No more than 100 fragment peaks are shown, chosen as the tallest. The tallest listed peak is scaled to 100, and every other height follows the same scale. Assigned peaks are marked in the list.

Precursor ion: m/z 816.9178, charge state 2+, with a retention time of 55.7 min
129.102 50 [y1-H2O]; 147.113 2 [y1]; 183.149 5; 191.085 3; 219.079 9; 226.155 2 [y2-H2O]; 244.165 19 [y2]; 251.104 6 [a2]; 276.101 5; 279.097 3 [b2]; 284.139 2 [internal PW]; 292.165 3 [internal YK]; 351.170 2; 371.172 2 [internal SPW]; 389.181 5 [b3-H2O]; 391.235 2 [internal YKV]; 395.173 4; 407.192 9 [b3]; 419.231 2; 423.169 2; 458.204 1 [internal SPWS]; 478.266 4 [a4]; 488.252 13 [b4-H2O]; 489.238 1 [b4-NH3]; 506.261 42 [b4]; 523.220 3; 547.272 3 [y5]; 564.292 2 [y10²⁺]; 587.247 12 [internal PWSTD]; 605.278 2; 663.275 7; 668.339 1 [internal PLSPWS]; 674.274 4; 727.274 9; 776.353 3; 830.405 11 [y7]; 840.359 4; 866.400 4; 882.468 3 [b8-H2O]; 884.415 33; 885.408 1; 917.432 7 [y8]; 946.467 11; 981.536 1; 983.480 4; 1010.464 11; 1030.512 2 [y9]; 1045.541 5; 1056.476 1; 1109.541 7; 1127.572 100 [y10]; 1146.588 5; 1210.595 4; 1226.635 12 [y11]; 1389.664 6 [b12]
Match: DYKVPLSPWSTDPK
Certainty: almost certain
Mods: none | Formula: C76H113N17O23 | Monoisotopic mass: 1631.8195 Da | Matched intensity: 68% | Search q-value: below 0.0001 | Observed mass: 1631.821 Da | Residues whose order the peaks leave open: D1-Y2, P8-W9, S10-D12

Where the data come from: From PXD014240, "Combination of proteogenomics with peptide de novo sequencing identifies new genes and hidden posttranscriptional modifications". The sample was obtained from Sordaria macrospora. Digestion: trypsin.